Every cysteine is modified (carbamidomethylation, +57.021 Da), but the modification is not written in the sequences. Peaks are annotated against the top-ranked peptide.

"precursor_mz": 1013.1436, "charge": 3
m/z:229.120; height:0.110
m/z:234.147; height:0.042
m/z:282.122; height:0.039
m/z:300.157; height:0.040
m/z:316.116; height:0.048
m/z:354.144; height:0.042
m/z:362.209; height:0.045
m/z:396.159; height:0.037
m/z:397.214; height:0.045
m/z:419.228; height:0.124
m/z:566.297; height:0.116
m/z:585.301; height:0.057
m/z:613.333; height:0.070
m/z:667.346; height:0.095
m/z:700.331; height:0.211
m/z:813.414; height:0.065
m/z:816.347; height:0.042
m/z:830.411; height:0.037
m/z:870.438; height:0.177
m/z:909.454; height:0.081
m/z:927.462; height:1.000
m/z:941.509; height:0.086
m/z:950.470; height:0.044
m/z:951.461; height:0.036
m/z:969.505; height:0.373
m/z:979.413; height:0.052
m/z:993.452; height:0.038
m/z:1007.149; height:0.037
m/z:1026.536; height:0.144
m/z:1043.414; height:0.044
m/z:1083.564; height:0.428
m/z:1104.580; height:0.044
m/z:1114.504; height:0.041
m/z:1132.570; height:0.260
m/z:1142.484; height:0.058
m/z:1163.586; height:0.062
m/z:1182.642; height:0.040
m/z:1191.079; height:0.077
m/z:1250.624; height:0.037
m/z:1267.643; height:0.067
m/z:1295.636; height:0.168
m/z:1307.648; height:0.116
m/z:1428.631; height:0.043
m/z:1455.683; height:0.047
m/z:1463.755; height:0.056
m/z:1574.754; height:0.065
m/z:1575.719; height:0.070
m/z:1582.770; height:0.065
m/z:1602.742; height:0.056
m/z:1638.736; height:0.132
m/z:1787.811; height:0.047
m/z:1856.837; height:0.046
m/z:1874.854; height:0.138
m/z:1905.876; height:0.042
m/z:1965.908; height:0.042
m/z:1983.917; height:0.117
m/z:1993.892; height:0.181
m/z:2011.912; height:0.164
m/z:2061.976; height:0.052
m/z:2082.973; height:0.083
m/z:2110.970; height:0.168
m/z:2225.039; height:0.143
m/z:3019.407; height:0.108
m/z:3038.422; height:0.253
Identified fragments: y4 (362.209), y5 +G (419.228), y6 +F (566.297), y7 +T (667.346), y8 +Y (830.411), y9 +P (927.462), y10 +V (1026.536), y11 +H (1163.586), y12 +S (1250.624), y13 +G (1307.648), y15 +FQ (1582.770), y17 +YC (1905.876), y20 +GVY (2225.039), b5 (585.301), b6 +D (700.331), b7 +L (813.414), b8 +G (870.438), b9 +V (969.505), b10 +Y (1132.570), b11 +Y (1295.636), b12 +C (1455.683), b13 +F (1602.742), b15 +QG (1787.811), b16 +S (1874.854), b17 +H (2011.912), b18 +V (2110.970), y9-H2O (909.454), b16-H2O (1856.837), b17-H2O (1993.892), a9 (941.509), a10 (1104.580), a11 (1267.643), a17 (1983.917), a18 (2082.973), p-H2O 3+ (1007.149), internal-VE (229.120), internal-GSH (282.122), internal-VEA (300.157), internal-AED (316.116)
Suggested sequence: RVEAEDLGVYYCFQGSHVPYTFGGGTK
ID confidence: 99%
Mods: only the fixed ones
Explained intensity: 72%
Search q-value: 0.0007
Neutral mass: 3036.409 Da
Stretches of unproven order: R1-E5, G24-K27

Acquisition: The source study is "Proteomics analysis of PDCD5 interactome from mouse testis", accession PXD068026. Derived from Mus musculus. Sample details: material: testis; genotype: wild type; extract: PDCD5 immunoprecipitate. The proteins had been digested by trypsin. The measurements were made on Q Exactive Plus. Fragments with a clear isotope pattern were recalculated as singly charged ions.